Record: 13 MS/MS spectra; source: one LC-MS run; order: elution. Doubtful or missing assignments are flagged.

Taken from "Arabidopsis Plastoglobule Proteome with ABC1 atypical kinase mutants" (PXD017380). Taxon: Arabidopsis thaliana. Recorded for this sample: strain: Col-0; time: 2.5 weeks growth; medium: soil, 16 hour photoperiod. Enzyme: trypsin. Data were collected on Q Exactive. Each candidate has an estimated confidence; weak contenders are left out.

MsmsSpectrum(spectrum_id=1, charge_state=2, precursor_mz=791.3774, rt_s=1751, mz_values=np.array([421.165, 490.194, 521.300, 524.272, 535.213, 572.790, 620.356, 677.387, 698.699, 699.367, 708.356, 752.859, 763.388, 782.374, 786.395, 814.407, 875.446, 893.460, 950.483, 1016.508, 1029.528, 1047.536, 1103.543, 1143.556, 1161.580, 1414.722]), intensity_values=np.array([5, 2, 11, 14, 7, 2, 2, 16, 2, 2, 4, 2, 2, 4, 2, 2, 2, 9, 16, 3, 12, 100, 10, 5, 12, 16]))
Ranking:
1. FSGENPGTN(deam)GVSLSSK: highly likely
Labelled peaks:
y5	521.30
y6	620.36
y7	677.39
y9	893.46
y10	950.48
y11	1047.54
y11^2	524.27
y12	1161.58
b5	535.21
y9-H2O	875.45
y11-H2O	1029.53
y12-H2O	1143.56
prec-H2O^2	782.37

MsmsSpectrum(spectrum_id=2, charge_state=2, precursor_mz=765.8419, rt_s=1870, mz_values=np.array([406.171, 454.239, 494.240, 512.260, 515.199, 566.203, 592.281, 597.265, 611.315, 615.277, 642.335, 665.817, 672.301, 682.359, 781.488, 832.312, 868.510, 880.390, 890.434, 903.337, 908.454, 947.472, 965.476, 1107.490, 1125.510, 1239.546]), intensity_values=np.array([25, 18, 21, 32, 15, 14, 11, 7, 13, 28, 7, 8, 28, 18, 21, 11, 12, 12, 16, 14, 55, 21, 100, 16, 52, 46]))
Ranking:
1. YGANC(cam)GPEAVW(diox)FK: highly likely
Labelled peaks:
y3	512.26
y4	611.32
y5	682.36
y7	908.45
y8	965.48
y9	1125.51
y10	1239.55
b4	406.17
b5	566.20
y3-H2O	494.24
y7-H2O	890.43
y8-H2O	947.47
y9-H2O	1107.49
b9-NH3	903.34
PEAVW(diox) internal	615.28

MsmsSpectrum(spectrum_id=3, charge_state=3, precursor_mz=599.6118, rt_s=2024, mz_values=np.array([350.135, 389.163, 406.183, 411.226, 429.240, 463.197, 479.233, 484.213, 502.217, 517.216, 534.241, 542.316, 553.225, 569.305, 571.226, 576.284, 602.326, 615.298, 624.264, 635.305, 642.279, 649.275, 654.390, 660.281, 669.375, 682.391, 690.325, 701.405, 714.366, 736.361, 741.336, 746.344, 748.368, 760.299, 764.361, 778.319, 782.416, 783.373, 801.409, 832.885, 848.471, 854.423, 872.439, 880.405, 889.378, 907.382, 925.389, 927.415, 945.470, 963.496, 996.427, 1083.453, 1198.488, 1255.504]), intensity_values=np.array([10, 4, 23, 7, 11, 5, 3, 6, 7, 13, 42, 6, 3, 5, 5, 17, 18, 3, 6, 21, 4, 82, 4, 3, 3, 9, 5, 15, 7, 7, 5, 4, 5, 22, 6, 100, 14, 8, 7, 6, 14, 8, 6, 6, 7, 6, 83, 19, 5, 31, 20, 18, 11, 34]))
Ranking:
1. VISELGDSAFEDQC(cam)GR(me): highly likely
Labelled peaks:
y3	406.18
y4	534.24
y5	649.28
y6	778.32
y7	925.39
y7^2	463.20
y8	996.43
y9	1083.45
y10	1198.49
y11	1255.50
b4	429.24
b5	542.32
b7	714.37
b8	801.41
b9	872.44
y3-NH3	389.16
y4-NH3	517.22
y6-H2O	760.30
y7-H2O	907.38
b4-H2O	411.23
b9-H2O	854.42

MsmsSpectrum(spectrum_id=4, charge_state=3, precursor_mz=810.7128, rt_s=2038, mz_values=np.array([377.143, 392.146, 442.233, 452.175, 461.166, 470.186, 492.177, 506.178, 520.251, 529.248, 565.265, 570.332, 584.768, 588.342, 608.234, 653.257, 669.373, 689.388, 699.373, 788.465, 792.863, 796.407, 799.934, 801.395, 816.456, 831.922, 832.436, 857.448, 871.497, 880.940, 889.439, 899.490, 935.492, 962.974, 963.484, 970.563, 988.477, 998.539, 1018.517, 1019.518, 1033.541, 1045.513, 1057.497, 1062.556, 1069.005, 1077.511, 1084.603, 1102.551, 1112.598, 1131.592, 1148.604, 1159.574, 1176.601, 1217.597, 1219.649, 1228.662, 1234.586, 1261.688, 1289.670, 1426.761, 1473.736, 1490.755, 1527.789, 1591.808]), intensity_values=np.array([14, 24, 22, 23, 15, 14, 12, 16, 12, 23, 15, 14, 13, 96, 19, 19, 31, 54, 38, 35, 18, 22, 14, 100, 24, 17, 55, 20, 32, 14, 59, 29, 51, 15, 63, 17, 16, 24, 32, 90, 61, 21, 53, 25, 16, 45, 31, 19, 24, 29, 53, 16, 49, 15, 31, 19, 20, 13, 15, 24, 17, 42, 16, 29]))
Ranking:
1. FEDNFDATS(fo)NLNVM(ox)VTPTDKK: about even
2. FEDNFDATSNLNVM(ox)VT(fo)PTDKK: less likely
These differ only in where the modification sits.
Labelled peaks, taking the likeliest candidate:
y5	588.34
y6	689.39
y7	788.47
y8	935.49
y10	1148.60
y11	1261.69
y13	1490.76
y14	1591.81
y14^2	796.41
y15^2	831.92
y16^2	889.44
y17^2	962.97
y19^2	1077.51
b3	392.15
b5	653.26
y5-H2O	570.33
y8-CH4SO	871.50
y9-CH4SO	970.56
y10-CH4SO	1084.60
y13-CH4SO	1426.76
y13-NH3	1473.74
y19-CH4SO^2	1045.51
y19-NH3^2	1069.01
PTDK internal	442.23
DNFD internal	492.18

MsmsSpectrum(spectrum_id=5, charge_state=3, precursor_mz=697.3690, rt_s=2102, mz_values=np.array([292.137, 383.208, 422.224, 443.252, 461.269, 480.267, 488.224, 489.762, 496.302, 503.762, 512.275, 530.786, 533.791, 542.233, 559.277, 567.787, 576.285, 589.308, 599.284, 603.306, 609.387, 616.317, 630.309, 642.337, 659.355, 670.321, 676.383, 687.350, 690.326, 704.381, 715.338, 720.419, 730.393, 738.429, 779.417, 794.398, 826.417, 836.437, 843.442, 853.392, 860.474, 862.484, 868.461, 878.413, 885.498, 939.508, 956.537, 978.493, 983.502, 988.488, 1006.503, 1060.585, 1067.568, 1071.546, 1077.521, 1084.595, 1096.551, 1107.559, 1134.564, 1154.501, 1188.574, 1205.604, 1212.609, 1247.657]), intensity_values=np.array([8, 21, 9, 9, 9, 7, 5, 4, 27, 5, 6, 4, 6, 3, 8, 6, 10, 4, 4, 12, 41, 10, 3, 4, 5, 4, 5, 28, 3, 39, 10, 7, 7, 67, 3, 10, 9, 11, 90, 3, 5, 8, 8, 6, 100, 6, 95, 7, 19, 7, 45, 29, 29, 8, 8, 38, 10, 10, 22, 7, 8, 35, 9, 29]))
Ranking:
1. KPENFAK(fo)YQAFELIHAR: highly likely
Labelled peaks:
y4	496.30
y5	609.39
y6	738.43
y7	885.50
y7^2	443.25
y8	956.54
y9	1084.60
y10	1247.66
y14^2	868.46
b5	616.32
b6	687.35
b7	843.44
b7^2	422.22
b8	1006.50
b8^2	503.76
b9	1134.56
b9^2	567.79
b10	1205.60
b10^2	603.31
y6-H2O	720.42
y8-NH3	939.51
y9-NH3	1067.57
y9-H2O^2	533.79
b5-NH3	599.28
b6-NH3	670.32
b7-NH3	826.42
b8-H2O	988.49
b9-NH3^2	559.28
b10-NH3	1188.57
a6	659.36

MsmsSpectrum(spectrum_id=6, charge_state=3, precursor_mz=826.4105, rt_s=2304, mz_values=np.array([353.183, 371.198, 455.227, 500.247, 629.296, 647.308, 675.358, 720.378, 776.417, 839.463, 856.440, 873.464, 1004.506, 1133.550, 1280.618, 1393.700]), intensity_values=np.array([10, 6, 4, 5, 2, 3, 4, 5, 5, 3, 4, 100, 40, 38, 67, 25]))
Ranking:
1. ITWNSPKEQIFEMPTGGAAIMR: highly likely
Labelled peaks:
y7	675.36
y8	776.42
y9	873.46
y10	1004.51
y11	1133.55
y12	1280.62
y13	1393.70
y9-NH3	856.44
PTGGAA internal	455.23

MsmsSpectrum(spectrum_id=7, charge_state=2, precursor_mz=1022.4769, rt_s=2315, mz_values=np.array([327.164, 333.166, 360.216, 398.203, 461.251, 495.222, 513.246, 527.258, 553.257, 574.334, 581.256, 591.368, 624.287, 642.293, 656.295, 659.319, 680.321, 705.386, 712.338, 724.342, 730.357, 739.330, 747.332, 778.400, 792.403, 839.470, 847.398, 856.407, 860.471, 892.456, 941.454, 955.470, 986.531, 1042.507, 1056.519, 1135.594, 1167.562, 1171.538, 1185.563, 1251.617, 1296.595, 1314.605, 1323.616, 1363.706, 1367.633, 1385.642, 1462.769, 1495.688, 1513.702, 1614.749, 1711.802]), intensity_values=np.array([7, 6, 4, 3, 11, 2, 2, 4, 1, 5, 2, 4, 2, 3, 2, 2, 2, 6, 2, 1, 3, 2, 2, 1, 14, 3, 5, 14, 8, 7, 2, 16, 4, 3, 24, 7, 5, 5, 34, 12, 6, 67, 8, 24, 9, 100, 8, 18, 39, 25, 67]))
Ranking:
1. AFNPTQAEETYSMVTANR(me): about even
Labelled peaks:
y5	574.33
y7	792.40
y8	955.47
y9	1056.52
y10	1185.56
y11	1314.61
y12	1385.64
y13	1513.70
y14	1614.75
y15	1711.80
y15^2	856.41
b6	659.32
b7	730.36
y10-H2O	1167.56
y11-H2O	1296.60
y12-H2O	1367.63
y13-H2O	1495.69
y15-H2O^2	847.40
b5-H2O	513.25
b6-NH3	642.29
b7-H2O	712.34
PTQA internal	398.20
PTQAEE internal	656.30

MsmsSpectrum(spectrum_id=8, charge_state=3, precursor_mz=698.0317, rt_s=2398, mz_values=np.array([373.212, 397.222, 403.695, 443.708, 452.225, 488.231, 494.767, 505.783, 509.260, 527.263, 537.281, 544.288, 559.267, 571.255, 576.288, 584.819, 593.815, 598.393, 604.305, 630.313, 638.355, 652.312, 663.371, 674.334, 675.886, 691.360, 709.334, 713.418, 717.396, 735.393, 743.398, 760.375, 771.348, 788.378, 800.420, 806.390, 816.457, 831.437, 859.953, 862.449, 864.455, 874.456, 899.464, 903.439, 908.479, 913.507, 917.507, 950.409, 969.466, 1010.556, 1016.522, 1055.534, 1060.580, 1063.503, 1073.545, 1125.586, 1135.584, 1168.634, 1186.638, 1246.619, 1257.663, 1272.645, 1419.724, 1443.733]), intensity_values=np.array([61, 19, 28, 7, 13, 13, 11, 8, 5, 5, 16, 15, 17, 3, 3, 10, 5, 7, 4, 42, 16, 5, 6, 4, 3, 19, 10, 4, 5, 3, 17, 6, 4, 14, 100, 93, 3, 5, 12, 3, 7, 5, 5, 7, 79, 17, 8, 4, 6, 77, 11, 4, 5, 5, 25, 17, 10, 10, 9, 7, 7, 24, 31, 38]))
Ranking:
1. LYPGGK(cam)FFDPLGLAADPEK: more likely than not
Labelled peaks:
y3	373.21
y4	488.23
y6	630.31
y7	743.40
y8	800.42
y9	913.51
y10	1010.56
y10^2	505.78
y11	1125.59
y12	1272.65
y13	1419.72
y15^2	831.44
y16^2	859.95
y17^2	908.48
y17-H2O^2	899.46
PGGK(cam) internal	397.22
PGGK(cam)F internal	544.29
PGGK(cam)FF internal	691.36

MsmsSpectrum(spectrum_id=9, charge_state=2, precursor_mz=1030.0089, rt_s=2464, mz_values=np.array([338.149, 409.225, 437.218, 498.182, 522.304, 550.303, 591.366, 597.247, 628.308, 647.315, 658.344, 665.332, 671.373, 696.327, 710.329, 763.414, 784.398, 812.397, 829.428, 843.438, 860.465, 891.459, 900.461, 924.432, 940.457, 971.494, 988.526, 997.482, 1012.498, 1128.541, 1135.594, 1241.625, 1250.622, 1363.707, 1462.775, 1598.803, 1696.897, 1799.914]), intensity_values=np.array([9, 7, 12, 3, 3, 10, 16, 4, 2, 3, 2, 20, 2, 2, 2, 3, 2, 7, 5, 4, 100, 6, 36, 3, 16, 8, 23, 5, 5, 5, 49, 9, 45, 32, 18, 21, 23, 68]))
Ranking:
1. VC(cam)PSH(ox)VLDFQPGDAFVVR: about even
2. VC(cam)P(ox)SHVLDFQPGDAFVVR: less likely
These differ only in where the modification sits.
Labelled peaks, taking the likeliest candidate:
y5	591.37
y7	763.41
y8	860.47
y9	988.53
y10	1135.59
y11	1250.62
y12	1363.71
y13	1462.78
y16	1799.91
y16^2	900.46
b5	597.25
b8	924.43
y8-NH3	843.44
y9-NH3	971.49
y14-NH3	1598.80
y16-H2O^2	891.46
PSH(ox) internal	338.15
PSH(ox)V internal	437.22
C(cam)PSH(ox) internal	498.18
PSH(ox)VL internal	550.30
PSH(ox)VLD internal	665.33

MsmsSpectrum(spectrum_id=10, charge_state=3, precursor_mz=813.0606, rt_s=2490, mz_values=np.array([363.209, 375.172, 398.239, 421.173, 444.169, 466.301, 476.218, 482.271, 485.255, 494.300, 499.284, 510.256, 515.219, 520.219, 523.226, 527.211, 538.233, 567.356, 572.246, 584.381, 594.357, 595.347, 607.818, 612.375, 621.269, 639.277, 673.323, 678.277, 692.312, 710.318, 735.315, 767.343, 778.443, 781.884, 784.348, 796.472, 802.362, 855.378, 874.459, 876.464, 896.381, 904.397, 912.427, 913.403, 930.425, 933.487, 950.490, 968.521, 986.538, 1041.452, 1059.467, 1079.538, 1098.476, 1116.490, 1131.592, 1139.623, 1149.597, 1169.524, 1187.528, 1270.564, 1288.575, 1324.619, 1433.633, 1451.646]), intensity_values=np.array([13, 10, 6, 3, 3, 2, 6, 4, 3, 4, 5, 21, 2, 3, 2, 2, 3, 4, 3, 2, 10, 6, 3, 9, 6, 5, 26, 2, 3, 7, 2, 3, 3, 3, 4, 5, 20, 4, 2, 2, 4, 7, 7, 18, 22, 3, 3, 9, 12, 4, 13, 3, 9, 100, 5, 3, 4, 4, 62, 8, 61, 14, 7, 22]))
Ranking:
1. IGILNTPSW(kyn)YTAGEQEYFTDK: highly likely
Labelled peaks:
y4	510.26
y5	673.32
y6	802.36
y7	930.43
y8	1059.47
y9	1116.49
y10	1187.53
y11	1288.58
y12	1451.65
y15^2	913.40
b6	612.38
b9	986.54
b10	1149.60
y6-H2O	784.35
y8-H2O	1041.45
y9-H2O	1098.48
y10-H2O	1169.52
y11-H2O	1270.56
y12-H2O	1433.63
y15-H2O^2	904.40
b5-NH3	494.30
b6-NH3	595.35
b8-H2O	778.44
b9-H2O	968.52
b10-H2O	1131.59
a6	584.38
GILN internal	398.24
QEY internal	421.17
TPSW(kyn) internal	476.22
PSW(kyn)Y internal	538.23
PSW(kyn)YT internal	639.28
PSW(kyn)YTA internal	710.32

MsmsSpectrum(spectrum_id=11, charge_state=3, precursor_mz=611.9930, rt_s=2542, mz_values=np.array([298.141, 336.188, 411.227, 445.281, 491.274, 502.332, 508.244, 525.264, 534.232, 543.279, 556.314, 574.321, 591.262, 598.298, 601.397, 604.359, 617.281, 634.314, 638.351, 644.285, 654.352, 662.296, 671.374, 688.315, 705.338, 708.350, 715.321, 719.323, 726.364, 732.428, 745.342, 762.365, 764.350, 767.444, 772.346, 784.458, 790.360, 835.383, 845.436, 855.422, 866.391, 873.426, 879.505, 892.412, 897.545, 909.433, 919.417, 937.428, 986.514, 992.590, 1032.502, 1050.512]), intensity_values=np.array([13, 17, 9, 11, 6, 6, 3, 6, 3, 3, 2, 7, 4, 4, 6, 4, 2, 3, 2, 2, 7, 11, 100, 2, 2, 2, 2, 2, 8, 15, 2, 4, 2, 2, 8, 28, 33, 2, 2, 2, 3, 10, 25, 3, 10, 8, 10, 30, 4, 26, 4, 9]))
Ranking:
1. W(diox)AMLGAAGFIIPEALNK: about even
2. WAM(diox)LGAAGFIIPEALNK: less likely
These differ only in where the modification sits.
Labelled peaks, taking the likeliest candidate:
y4	445.28
y5	574.32
y6	671.37
y6^2	336.19
y7	784.46
y8	897.55
b5	591.26
b6	662.30
b8	790.36
b9	937.43
b10	1050.51
y5-H2O	556.31
y6-NH3	654.35
b6-H2O	644.29
b7-H2O	715.32
b8-H2O	772.35
b9-H2O	919.42
b10-H2O	1032.50
a8	762.37
a9	909.43
PEA internal	298.14
IPEA internal	411.23

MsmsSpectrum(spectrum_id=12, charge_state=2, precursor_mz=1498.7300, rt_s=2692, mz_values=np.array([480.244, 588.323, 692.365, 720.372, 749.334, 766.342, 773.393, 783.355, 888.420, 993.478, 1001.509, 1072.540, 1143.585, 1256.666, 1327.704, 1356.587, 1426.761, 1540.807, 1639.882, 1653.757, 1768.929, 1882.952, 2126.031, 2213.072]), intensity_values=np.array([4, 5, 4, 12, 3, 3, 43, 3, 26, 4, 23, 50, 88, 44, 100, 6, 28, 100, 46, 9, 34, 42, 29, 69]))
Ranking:
1. GFGFVQM(ox)SNENEVNVAIAALDGQNLEGR selected as M+1: highly likely
Labelled peaks:
y7	773.39
y8	888.42
y9	1001.51
y10	1072.54
y11	1143.59
y12	1256.67
y13	1327.70
y14	1426.76
y15	1540.81
y16	1639.88
y17	1768.93
y18	1882.95
y20	2126.03
y21	2213.07
b7	783.36

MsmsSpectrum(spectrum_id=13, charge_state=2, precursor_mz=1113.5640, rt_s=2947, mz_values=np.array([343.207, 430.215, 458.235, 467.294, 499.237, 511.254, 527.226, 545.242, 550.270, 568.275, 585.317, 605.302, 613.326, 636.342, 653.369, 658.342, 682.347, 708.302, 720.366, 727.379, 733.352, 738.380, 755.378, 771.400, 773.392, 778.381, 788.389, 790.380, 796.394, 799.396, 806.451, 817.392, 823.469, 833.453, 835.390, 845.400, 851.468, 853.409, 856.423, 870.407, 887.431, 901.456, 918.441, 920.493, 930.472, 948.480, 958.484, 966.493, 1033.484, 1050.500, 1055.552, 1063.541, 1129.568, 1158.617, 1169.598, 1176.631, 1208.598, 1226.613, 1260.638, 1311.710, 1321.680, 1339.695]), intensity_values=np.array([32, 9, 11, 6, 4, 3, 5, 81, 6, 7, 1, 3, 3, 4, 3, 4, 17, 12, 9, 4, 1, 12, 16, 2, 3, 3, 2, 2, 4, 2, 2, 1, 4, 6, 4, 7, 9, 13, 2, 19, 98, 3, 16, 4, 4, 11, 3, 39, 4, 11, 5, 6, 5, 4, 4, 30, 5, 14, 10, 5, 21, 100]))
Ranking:
1. IGGGPLGEGLDPLYPGGAFDPLN: highly likely
Labelled peaks:
y4	458.24
y5	605.30
y7	733.35
y8	790.38
y9	887.43
y10	1050.50
y12	1260.64
b9	738.38
b10	851.47
b11	966.49
b12	1063.54
b13	1176.63
b14	1339.70
y9-NH3	870.41
y10-NH3	1033.48
b9-H2O	720.37
b10-H2O	833.45
b11-H2O	948.48
b13-H2O	1158.62
b14-H2O	1321.68
a10	823.47
a14	1311.71
PGGAFD internal	545.24